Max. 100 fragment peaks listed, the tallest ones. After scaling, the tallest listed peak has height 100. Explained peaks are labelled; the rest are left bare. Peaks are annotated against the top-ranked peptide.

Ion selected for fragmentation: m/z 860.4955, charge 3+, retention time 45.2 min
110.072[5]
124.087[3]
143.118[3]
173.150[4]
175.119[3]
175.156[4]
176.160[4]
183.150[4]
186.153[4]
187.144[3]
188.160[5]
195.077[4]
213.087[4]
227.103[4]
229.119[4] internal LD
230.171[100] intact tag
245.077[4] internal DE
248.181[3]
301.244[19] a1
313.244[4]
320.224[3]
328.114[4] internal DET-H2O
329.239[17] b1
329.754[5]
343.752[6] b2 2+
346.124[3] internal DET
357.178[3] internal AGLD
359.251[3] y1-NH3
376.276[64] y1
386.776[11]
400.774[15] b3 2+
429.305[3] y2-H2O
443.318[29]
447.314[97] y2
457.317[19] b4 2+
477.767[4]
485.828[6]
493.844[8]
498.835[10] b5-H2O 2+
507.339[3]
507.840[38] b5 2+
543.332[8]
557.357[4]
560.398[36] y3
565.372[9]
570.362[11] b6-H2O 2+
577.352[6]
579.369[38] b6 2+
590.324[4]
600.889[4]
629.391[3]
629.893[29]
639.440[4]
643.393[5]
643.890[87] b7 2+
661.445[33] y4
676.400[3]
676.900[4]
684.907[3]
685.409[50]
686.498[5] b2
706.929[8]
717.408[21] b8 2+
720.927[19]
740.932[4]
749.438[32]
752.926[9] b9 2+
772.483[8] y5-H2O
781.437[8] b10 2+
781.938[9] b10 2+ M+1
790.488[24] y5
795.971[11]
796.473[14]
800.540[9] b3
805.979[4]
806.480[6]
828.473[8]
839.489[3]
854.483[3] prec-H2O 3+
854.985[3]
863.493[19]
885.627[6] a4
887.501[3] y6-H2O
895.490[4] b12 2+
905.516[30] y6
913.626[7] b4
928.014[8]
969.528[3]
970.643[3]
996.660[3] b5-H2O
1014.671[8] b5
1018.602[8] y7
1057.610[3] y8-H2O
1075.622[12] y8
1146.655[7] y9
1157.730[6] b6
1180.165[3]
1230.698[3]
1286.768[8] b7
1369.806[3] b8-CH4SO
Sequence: (tmt)-VK(tmt)NLTE(me)EM(ox)AGLDETIAK(tmt)
Estimated probability: 90%
Intensity explained: 66%
Cleavages seen: 16 of 16
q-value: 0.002
Measured neutral mass: 2578.465 Da
Order not shown by the fragments: none

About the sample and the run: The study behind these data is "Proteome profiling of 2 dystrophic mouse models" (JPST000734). Species sampled: Mus musculus. The sample: strain: C57BL/6 background; material: tibialis anterior muscle; health: mixed: healthy and Duchenne muscular dystrophy models; time: 16 weeks of age; multiplexed genotypes: wild type, mdx, mdx52 (3 mice each); fraction: IEF fraction 67. Proteins were subjected to digestion with trypsin. Acquired on Q Exactive with HCD.